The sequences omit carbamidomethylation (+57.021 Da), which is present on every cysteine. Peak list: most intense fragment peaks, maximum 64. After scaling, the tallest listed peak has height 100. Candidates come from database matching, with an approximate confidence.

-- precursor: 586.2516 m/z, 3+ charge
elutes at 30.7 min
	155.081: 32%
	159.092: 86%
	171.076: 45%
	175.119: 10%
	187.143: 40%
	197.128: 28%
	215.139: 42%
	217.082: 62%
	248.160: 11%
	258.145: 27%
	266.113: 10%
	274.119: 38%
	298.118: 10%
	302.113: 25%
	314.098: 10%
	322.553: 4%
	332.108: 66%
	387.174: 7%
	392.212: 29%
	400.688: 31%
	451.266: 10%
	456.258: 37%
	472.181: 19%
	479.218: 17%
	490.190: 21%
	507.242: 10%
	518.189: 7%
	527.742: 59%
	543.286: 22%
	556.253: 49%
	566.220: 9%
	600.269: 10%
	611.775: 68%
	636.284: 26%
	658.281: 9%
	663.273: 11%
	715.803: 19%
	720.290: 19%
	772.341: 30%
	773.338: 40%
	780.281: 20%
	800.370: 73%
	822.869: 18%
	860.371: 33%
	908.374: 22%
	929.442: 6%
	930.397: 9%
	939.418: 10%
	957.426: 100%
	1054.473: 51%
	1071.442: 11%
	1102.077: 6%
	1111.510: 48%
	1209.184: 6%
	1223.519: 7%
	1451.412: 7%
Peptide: TDDWQGPPSHEDGSTK (very high)
Chemical formula: C73H105N21O30
Monoisotopic mass: 1755.7336 Da
Share of listed intensity explained: 60%
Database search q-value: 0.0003
Protein's organism: Salmo salar
Fragment annotation: GP internal = 155.081, y3-18(2+) = 159.092, b2 = 217.082, y2 = 248.160, DW-28 internal = 274.119, DW internal = 302.113, b3-18 = 314.098, b3 = 332.108, y7(2+) = 387.174, y4 = 392.212, y9(2+) = 479.218, a4 = 490.190, y5 = 507.242, b4 = 518.189, y10(2+) = 527.742, y11(2+) = 556.253, PSHED internal = 566.220, y12-17(2+) = 611.775, y6 = 636.284, PPSHED internal = 663.273, y7 = 773.338, y8 = 860.371, y9-18 = 939.418, y9 = 957.426, y10 = 1054.473, y11 = 1111.510

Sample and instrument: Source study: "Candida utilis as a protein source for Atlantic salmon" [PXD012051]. Sample source (organism): Salmo salar. Protease for the digest: trypsin. MS instrument: Q Exactive.